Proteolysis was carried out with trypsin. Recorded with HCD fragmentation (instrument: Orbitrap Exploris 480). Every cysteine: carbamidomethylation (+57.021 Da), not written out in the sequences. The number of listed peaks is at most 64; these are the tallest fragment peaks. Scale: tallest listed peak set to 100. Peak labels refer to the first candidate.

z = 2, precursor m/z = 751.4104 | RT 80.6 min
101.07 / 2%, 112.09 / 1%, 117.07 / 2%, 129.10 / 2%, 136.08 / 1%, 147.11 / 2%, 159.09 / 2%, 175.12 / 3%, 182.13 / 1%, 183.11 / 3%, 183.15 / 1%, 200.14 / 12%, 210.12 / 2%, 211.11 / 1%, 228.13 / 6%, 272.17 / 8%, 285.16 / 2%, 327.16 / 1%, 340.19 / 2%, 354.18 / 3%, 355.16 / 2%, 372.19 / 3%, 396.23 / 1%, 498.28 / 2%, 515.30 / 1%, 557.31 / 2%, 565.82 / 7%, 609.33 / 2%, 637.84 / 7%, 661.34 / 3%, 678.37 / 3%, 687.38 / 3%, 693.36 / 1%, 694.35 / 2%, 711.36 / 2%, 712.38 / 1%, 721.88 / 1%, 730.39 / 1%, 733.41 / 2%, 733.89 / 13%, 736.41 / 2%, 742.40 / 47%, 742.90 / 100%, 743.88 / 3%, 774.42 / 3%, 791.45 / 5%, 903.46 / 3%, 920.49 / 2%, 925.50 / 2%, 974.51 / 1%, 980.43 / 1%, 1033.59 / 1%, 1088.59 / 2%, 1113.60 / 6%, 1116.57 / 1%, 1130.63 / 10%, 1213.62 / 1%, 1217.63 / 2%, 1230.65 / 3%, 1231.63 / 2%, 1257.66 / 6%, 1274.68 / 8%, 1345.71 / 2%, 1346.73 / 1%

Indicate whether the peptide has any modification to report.
Negative.

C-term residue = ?
R (arginine).

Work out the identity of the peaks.
175.12,y1
272.17,y2
515.30,y4
678.37,y5
791.45,y6
396.23,y6(2+)
920.49,y7
1033.59,y8
1130.63,y9
565.82,y9(2+)
609.33,y10(2+)
1274.68,y11
637.84,y11(2+)
687.38,y12(2+)
228.13,b2
285.16,b3
372.19,b4
711.36,b7
1230.65,b11
498.28,y4-17
661.34,y5-17
774.42,y6-17
903.46,y7-17
1113.60,y9-17
557.31,y9-17(2+)
1257.66,y11-17
210.12,b2-18
211.11,b2-17
354.18,b4-18
355.16,b4-17
693.36,b7-18
1213.62,b11-17
101.07,a1
200.14,a2
742.40,precursor-18(2+)
742.90,precursor-17(2+)
340.19,internal PLE
112.09,imm(R-17)
136.08,imm(Y)

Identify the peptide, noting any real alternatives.
#1 QVGSPLELYSRPR (confidence 0.99)

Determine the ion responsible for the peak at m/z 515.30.
That's y4 at m/z 515.30, in other words the last 4 residues (SRPR), charge 1+.

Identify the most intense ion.
m/z 742.90 is due to precursor-17(2+), that is, the whole peptide after loss of ammonia.